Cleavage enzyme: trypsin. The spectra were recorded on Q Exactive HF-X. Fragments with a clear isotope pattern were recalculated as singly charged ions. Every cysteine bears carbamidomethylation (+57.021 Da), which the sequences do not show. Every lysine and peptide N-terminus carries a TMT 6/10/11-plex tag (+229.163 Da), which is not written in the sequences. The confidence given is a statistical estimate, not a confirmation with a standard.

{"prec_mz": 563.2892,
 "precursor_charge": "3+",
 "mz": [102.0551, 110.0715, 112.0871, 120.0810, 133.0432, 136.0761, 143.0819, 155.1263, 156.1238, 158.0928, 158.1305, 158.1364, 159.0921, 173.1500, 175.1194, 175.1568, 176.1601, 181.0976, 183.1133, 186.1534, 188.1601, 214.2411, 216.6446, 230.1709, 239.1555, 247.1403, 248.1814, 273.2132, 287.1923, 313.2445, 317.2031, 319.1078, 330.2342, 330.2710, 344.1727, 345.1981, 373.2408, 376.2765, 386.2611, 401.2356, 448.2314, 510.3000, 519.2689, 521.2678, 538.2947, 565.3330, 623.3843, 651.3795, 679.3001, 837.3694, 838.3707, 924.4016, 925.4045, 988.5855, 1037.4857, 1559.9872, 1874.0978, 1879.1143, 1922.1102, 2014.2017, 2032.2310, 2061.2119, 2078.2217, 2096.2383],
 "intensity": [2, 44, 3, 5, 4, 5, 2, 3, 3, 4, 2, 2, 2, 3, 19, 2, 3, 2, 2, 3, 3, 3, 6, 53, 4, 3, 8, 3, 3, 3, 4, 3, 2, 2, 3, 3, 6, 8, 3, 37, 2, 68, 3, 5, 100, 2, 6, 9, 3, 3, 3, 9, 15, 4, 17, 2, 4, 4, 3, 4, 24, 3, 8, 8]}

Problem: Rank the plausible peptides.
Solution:
* GNHIISGTCASWR	very strong, 99%

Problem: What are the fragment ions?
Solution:
175.1194	y1
448.2314	y3
519.2689	y4
679.3001	y5
837.3694	y7
924.4016	y8
1037.4857	y9
287.1923	b1
401.2356	b2
538.2947	b3
651.3795	b4
158.0928	y1-NH3
344.1727	y2-NH3
521.2678	b3-NH3
373.2408	a2
510.3000	a3
623.3843	a4
319.1078	int(GTC)
110.0715	imm(H)
112.0871	imm(R-NH3)
133.0432	imm(C(cam))
159.0921	imm(W)
230.1709	tag ion

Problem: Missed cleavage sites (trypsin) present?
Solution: No missed cleavages.